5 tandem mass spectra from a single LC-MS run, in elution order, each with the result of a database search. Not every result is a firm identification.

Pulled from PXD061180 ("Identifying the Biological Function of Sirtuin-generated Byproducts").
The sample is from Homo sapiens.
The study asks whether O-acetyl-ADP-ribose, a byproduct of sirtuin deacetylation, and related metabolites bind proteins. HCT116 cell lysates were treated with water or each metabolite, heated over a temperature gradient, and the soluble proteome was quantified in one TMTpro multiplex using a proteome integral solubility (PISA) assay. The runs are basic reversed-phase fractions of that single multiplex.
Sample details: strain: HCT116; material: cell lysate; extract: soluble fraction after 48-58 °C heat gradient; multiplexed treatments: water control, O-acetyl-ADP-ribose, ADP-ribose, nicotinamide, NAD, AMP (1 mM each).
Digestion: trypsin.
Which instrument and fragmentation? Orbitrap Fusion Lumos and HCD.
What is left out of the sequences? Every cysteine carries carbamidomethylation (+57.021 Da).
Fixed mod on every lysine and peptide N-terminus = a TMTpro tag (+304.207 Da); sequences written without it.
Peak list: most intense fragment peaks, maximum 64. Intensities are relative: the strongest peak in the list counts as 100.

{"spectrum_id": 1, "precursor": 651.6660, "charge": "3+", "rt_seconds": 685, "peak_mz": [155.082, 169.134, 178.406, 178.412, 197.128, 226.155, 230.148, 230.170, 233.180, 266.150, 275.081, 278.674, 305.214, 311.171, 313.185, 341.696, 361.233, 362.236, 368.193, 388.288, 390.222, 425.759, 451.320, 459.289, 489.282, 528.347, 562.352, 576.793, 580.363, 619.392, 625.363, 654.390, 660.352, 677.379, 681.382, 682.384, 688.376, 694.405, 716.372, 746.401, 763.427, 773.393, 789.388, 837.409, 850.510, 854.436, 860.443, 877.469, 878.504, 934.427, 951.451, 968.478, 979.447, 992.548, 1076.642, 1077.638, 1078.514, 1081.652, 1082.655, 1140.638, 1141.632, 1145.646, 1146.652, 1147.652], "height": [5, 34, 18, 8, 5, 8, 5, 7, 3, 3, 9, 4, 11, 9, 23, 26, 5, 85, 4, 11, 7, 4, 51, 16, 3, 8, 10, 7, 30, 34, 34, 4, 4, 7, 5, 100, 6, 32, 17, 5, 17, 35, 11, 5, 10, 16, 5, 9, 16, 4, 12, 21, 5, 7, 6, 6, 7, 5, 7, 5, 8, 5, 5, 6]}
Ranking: no confident match
Neutral mass: 1951.976 Da

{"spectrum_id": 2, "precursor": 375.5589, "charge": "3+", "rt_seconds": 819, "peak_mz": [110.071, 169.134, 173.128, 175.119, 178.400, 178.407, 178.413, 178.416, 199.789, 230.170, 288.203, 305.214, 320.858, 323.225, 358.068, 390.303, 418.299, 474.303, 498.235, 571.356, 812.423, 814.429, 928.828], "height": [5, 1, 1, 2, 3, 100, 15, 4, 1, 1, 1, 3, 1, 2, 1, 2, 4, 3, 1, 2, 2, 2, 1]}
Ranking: none found
Neutral mass: 1123.655 Da

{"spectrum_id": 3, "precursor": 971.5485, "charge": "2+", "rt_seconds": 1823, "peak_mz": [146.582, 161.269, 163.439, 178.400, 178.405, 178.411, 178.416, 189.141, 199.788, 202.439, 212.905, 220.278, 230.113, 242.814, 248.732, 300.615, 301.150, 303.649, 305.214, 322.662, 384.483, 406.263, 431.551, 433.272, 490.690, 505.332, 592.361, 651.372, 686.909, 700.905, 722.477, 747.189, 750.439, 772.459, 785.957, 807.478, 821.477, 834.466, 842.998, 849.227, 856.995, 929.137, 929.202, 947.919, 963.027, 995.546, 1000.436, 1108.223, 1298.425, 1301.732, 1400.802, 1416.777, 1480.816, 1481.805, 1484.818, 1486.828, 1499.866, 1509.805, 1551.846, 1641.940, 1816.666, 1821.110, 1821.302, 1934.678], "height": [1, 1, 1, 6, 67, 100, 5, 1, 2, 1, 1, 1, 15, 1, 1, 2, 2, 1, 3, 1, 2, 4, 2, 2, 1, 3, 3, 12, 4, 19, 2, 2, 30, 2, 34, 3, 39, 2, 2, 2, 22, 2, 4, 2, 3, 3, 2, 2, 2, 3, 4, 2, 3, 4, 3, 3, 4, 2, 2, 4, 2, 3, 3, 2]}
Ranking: unidentified
Neutral mass: 1941.082 Da

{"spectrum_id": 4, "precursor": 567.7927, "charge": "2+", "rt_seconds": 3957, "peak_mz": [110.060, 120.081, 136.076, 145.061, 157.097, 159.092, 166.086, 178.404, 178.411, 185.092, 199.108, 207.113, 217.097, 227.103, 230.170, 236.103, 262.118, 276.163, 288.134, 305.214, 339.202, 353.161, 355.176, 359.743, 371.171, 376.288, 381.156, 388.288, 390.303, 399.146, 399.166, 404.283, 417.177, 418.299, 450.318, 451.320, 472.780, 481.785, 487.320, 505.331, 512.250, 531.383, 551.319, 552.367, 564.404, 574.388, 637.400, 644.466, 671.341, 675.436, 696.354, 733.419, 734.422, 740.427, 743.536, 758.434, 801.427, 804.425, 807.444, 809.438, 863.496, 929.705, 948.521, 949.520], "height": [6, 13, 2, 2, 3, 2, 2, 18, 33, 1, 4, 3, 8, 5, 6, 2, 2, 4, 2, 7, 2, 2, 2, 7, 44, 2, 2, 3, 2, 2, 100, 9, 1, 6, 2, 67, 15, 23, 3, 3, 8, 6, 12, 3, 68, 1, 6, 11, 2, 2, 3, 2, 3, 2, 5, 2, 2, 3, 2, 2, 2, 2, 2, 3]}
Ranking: no peptide assigned
Neutral mass: 1133.571 Da

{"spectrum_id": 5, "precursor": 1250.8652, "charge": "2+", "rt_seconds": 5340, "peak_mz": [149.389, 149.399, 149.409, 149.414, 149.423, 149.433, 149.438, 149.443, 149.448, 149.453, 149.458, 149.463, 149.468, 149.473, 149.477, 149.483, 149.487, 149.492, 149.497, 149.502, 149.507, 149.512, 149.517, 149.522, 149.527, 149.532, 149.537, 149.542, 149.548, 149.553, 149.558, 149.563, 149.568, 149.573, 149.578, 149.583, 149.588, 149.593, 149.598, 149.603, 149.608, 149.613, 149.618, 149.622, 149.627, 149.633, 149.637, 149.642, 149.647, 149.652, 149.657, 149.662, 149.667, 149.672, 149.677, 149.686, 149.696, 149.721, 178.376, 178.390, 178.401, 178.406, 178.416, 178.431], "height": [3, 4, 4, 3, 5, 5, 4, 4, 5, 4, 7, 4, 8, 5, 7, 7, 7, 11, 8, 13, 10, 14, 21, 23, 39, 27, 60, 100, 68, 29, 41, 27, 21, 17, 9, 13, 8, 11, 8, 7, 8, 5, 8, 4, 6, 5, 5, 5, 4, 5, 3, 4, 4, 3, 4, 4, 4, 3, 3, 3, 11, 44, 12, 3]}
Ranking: no confident match
Neutral mass: 2499.716 Da